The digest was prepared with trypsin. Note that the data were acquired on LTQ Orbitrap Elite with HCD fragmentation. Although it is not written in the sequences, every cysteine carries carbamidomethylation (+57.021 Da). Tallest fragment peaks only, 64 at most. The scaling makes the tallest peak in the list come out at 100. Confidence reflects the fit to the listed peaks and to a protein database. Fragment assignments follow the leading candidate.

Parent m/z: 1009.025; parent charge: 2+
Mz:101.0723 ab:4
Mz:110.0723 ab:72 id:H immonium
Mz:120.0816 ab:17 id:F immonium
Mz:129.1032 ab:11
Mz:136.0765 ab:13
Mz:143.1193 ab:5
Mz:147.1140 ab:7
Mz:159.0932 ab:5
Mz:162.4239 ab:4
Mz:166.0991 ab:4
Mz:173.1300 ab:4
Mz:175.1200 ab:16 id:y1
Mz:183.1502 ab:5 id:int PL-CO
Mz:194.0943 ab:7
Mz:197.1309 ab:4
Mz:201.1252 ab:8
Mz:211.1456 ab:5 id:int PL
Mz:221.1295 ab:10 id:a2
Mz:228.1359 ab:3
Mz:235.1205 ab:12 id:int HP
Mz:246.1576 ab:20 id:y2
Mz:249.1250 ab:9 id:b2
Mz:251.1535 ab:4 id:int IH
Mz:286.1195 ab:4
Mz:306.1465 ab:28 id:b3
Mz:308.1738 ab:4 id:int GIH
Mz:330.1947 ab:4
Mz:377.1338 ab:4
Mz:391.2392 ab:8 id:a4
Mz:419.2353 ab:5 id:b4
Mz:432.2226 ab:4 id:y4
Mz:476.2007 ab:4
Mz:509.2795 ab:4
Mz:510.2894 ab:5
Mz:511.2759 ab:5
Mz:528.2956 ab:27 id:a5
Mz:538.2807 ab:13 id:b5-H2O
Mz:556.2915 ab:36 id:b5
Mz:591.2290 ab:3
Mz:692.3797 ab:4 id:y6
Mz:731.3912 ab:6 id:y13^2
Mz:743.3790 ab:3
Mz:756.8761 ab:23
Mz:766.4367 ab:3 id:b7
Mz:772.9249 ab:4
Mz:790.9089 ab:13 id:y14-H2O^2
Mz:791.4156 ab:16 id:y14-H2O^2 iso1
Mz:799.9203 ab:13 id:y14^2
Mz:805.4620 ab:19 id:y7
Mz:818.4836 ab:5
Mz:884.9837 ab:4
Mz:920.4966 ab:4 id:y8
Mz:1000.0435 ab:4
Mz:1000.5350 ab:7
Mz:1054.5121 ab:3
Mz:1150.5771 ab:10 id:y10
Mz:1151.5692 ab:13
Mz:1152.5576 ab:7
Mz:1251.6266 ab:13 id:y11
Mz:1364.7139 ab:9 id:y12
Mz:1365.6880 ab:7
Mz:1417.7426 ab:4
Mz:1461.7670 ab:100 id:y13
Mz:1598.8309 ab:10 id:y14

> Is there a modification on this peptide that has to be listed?
Modifications to report: none.

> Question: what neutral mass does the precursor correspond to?
The m/z less the proton mass (1.00728), all multiplied by 2, is 2016.035 Da.

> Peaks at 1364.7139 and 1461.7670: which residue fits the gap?
The observed gap, 97.0531, agrees with the residue mass of proline (P), 97.0528.

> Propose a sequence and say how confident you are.
1. TFGIHPLTTEDIFLGEAR, probability 99%